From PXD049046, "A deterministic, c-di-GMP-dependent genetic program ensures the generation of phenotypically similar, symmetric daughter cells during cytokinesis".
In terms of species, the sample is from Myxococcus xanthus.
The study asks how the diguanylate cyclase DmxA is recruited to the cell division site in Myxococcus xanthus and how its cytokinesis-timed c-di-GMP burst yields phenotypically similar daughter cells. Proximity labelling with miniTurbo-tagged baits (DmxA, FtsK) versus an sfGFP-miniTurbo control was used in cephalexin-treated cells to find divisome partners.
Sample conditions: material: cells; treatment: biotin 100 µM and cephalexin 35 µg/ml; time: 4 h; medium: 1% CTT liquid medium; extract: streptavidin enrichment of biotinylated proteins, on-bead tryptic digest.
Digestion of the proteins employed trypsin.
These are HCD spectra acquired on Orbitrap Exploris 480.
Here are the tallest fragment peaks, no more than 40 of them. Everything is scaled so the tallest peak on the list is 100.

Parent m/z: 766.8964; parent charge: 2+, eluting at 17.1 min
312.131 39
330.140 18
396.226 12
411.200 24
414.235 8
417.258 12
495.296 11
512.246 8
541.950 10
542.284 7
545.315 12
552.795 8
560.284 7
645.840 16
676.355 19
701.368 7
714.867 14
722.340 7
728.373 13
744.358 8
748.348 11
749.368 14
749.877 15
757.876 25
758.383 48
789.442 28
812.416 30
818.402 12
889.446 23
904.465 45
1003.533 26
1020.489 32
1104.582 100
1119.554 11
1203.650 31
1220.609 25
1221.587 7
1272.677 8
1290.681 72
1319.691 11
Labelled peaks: 417.258 y4 | 545.315 y5 | 676.355 y6 | 789.442 y7 | 904.465 y8 | 1003.533 y9 | 1104.582 y10 | 552.795 y10^2 | 1203.650 y11 | 1290.681 y12 | 645.840 y12^2 | 330.140 b3 | 744.358 b7 | 1272.677 y12-18 | 312.131 b3-18 | 411.200 b4-18 | 512.246 b5-18 | 758.383 parent-17^2
Peptide: NQSVTVDIMQGGRK [almost certain, 99%]
Mods: none; Molecular formula: C62H109N21O22S; Calculated monoisotopic mass: 1531.7777 Da; Matched intensity: 63%; Backbone bonds with an ion: 9 of 13; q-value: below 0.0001; Organism: Myxococcus xanthus; Stretches of unproven order: N1-Q2, G11-K14